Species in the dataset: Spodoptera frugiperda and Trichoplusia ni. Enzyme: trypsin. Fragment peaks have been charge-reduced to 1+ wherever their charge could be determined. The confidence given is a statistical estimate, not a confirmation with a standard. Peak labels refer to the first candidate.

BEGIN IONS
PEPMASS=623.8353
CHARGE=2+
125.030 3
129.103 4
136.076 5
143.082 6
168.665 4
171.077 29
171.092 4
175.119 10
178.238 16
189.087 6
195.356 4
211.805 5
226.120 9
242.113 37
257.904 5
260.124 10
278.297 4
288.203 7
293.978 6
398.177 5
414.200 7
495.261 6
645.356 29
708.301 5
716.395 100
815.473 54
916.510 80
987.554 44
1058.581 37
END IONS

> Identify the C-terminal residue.
Residue: arginine (R).

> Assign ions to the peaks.
175.119 [y1 +R], 288.203 [y2 +L], 645.356 [y5 +VEE], 716.395 [y6 +A], 916.510 [y8 +TV], 987.554 [y9 +A], 1058.581 [y10 +A], 189.087 [b2 +ST], 260.124 [b3 +A], 171.077 [b2-H2O], 242.113 [b3-H2O], 414.200 [b5-H2O], 143.082 [int AA]

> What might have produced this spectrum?
STAATVAVEELR
Confidence: confident

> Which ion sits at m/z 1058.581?
At m/z 1058.581: y10, corresponding to the last 10 residues (AATVAVEELR), charge 1+.

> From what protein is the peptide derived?
Lamin-C (LOC118270530, A0A2H1V9Y5, Spodoptera frugiperda), residues 307 to 318; it is shared, with other genes numbering 2.